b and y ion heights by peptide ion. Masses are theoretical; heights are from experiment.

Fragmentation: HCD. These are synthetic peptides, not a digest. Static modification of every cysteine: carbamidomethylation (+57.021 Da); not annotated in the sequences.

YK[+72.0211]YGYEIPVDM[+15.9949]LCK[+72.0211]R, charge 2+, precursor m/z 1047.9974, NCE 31
m/z:175.119 | intensity:17 | id:y1
m/z:364.187 | intensity:92 | id:b2
m/z:375.235 | intensity:6 | id:y2
m/z:527.250 | intensity:26 | id:b3
m/z:535.266 | intensity:1 | id:y3
m/z:553.770 | intensity:4 | id:y8++
m/z:584.271 | intensity:16 | id:b4
m/z:593.295 | intensity:6 | id:b9++
m/z:747.335 | intensity:9 | id:b5
m/z:795.385 | intensity:2 | id:y5
m/z:860.883 | intensity:1 | id:b13++
m/z:876.377 | intensity:16 | id:b6
m/z:989.461 | intensity:10 | id:b7
m/z:1086.514 | intensity:1 | id:b8
m/z:1106.533 | intensity:100 | id:y8
m/z:1185.583 | intensity:2 | id:b9
m/z:1219.617 | intensity:1 | id:y9
m/z:1300.610 | intensity:1 | id:b10
m/z:1568.745 | intensity:3 | id:y12

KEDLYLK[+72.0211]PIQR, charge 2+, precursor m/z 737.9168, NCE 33
m/z:175.119 | intensity:24 | id:y1
m/z:258.145 | intensity:10 | id:b2
m/z:303.178 | intensity:3 | id:y2
m/z:373.172 | intensity:12 | id:b3
m/z:486.256 | intensity:5 | id:b4
m/z:513.314 | intensity:44 | id:y4
m/z:649.319 | intensity:7 | id:b5
m/z:713.430 | intensity:35 | id:y5
m/z:762.403 | intensity:5 | id:b6
m/z:826.515 | intensity:52 | id:y6
m/z:962.519 | intensity:7 | id:b7
m/z:989.578 | intensity:100 | id:y7
m/z:1102.662 | intensity:29 | id:y8
m/z:1217.689 | intensity:55 | id:y9
m/z:1346.731 | intensity:33 | id:y10

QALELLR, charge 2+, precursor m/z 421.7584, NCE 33
m/z:175.119 | intensity:89 | id:y1
m/z:200.103 | intensity:8 | id:b2
m/z:288.203 | intensity:38 | id:y2
m/z:313.187 | intensity:3 | id:b3
m/z:401.287 | intensity:79 | id:y3
m/z:530.330 | intensity:100 | id:y4
m/z:643.414 | intensity:95 | id:y5
m/z:714.451 | intensity:26 | id:y6

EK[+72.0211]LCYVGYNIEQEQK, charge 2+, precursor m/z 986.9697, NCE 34
m/z:147.113 | intensity:6 | id:y1
m/z:275.171 | intensity:12 | id:y2
m/z:330.166 | intensity:67 | id:b2
m/z:404.214 | intensity:10 | id:y3
m/z:443.250 | intensity:27 | id:b3
m/z:532.273 | intensity:26 | id:y4
m/z:661.315 | intensity:33 | id:y5
m/z:774.399 | intensity:16 | id:y6
m/z:888.442 | intensity:27 | id:y7
m/z:922.434 | intensity:3 | id:b7
m/z:1051.505 | intensity:16 | id:y8
m/z:1108.527 | intensity:100 | id:y9
m/z:1207.595 | intensity:42 | id:y10
m/z:1370.659 | intensity:27 | id:y11

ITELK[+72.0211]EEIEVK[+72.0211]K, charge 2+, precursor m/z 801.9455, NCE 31
m/z:147.113 | intensity:76 | id:y1
m/z:215.139 | intensity:75 | id:b2
m/z:344.182 | intensity:72 | id:b3
m/z:347.229 | intensity:100 | id:y2
m/z:457.266 | intensity:19 | id:b4
m/z:573.816 | intensity:14 | id:y8++
m/z:575.340 | intensity:62 | id:y4
m/z:630.358 | intensity:19 | id:y9++
m/z:657.382 | intensity:6 | id:b5
m/z:688.424 | intensity:31 | id:y5
m/z:745.403 | intensity:7 | id:y11++
m/z:786.424 | intensity:11 | id:b6
m/z:817.467 | intensity:59 | id:y6
m/z:915.467 | intensity:10 | id:b7
m/z:946.509 | intensity:98 | id:y7
m/z:1146.625 | intensity:78 | id:y8
m/z:1157.594 | intensity:2 | id:b9
m/z:1259.709 | intensity:37 | id:y9
m/z:1388.752 | intensity:30 | id:y10
m/z:1489.800 | intensity:11 | id:y11

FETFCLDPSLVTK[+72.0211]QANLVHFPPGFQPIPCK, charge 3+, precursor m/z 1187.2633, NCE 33
m/z:147.113 | intensity:19 | id:y1
m/z:277.118 | intensity:100 | id:b2
m/z:378.166 | intensity:68 | id:b3
m/z:525.234 | intensity:8 | id:b4
m/z:805.892 | intensity:11 | id:b13++

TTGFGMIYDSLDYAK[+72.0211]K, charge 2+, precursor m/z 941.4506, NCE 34
m/z:147.113 | intensity:20 | id:y1
m/z:203.103 | intensity:28 | id:b2
m/z:260.124 | intensity:20 | id:b3
m/z:347.229 | intensity:66 | id:y2
m/z:418.266 | intensity:40 | id:y3
m/z:581.329 | intensity:51 | id:y4
m/z:595.254 | intensity:14 | id:b6
m/z:696.356 | intensity:30 | id:y5
m/z:809.440 | intensity:10 | id:y6
m/z:896.472 | intensity:42 | id:y7
m/z:1011.499 | intensity:43 | id:y8
m/z:1174.563 | intensity:100 | id:y9
m/z:1287.647 | intensity:40 | id:y10
m/z:1418.687 | intensity:19 | id:y11
m/z:1475.709 | intensity:32 | id:y12
m/z:1679.799 | intensity:10 | id:y14

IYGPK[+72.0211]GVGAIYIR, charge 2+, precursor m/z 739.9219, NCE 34
m/z:175.119 | intensity:27 | id:y1
m/z:277.155 | intensity:9 | id:b2
m/z:288.203 | intensity:7 | id:y2
m/z:334.176 | intensity:4 | id:b3
m/z:451.266 | intensity:9 | id:y3
m/z:524.811 | intensity:4 | id:y9++
m/z:564.350 | intensity:7 | id:y4
m/z:573.338 | intensity:43 | id:y10++
m/z:601.848 | intensity:7 | id:y11++
m/z:635.388 | intensity:6 | id:y5
m/z:683.380 | intensity:14 | id:y12++
m/z:688.366 | intensity:2 | id:b6
m/z:692.409 | intensity:57 | id:y6
m/z:791.477 | intensity:20 | id:y7
m/z:848.499 | intensity:100 | id:y8
m/z:1048.615 | intensity:25 | id:y9
m/z:1145.668 | intensity:17 | id:y10
m/z:1202.689 | intensity:49 | id:y11
m/z:1365.753 | intensity:3 | id:y12